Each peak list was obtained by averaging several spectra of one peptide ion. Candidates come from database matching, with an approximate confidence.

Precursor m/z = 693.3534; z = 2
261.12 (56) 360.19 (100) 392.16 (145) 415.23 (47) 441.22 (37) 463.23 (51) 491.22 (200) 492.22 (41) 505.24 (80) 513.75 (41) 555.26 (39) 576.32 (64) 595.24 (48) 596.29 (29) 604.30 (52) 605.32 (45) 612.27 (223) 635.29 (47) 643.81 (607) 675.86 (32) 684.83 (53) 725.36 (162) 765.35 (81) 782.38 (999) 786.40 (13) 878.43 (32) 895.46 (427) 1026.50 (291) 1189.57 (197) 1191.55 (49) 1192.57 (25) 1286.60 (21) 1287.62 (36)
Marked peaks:
ion	m/z
y3 +HER	441.22
y4 +N	555.26
y5 +G	612.27
y6 +L	725.36
y7 +G	782.38
y8 +I	895.46
y9 +M	1026.50
y9^2+	513.75
y10 +Y	1189.57
y11 +P	1286.60
y11^2+	643.81
b3 +VPY	360.19
b4 +M	491.22
b5 +I	604.30
y7-NH3	765.35
y8-NH3	878.43
y9-NH3^2+	505.24
y11-NH3^2+	635.29
a4	463.23
a5	576.32
p-NH3^2+	684.83
int PY	261.12
int PYM	392.16
int MIGL	415.23
b4 isotope	492.22
Candidates, best first:
* VPYMIGLGNHER - 99%
Matched intensity: 94% | Bond coverage: 9 of 11 | Stretches of unproven order: H10-R12

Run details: Derived from Zea mays. Precursor fragmentation: CID.